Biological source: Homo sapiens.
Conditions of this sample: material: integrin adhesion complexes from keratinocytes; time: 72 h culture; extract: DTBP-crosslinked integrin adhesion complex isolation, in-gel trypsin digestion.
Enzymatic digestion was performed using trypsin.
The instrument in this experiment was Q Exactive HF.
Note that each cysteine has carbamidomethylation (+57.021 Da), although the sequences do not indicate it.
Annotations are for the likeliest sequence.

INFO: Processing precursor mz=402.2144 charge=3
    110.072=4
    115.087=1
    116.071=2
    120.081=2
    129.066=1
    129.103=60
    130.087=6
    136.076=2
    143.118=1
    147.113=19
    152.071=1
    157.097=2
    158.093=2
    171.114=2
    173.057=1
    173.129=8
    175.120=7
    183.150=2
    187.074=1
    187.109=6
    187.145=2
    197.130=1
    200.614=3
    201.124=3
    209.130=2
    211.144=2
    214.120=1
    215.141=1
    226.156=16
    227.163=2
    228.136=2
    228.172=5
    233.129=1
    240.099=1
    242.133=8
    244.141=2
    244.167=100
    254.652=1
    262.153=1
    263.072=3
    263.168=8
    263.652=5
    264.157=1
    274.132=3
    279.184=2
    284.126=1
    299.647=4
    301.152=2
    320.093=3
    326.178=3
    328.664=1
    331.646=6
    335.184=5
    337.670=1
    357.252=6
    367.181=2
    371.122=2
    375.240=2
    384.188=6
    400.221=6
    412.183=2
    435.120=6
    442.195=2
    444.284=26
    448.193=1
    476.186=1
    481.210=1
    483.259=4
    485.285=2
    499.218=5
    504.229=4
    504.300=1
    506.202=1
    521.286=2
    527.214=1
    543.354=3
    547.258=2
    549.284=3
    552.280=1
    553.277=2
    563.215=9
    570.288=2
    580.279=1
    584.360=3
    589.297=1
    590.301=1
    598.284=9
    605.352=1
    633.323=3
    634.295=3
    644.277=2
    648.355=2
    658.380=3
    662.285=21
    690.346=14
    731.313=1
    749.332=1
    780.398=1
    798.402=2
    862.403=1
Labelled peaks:
- 147.11: y1 +K
- 244.17: y2 +P
- 357.25: y3 +L
- 444.28: y4 +S
- 543.35: y5 +V
- 658.38: y6 +D
- 228.17: b2 +VK
- 400.22: b4 +GD
- 200.61: b4++
- 547.26: b5 +M[+15.9949]
- 274.13: b5++
- 662.29: b6 +D
- 331.65: b6++
- 129.10: y1-H2O
- 130.09: y1-NH3
- 226.16: y2-H2O
- 211.14: b2-NH3
- 483.26: b5-CH4SO
- 598.28: b6-CH4SO
- 644.28: b6-H2O
- 173.06: internal GD
- 173.13: internal SL-CO
- 187.11: internal VS
- 201.12: internal SL
- 263.07: internal DM[+15.9949]
- 301.15: internal KGD
- 320.09: internal GDM[+15.9949]
- 435.12: internal GDM[+15.9949]D
Peptide: VKGDM[+15.9949]DVSLPK [0.99]
Molecular formula: C51H89N13O18S; Explained intensity: 65%; Bonds covered: 8 of 10; Protein's organism: Homo sapiens; Order not shown by the fragments: V1-K2, G3-D4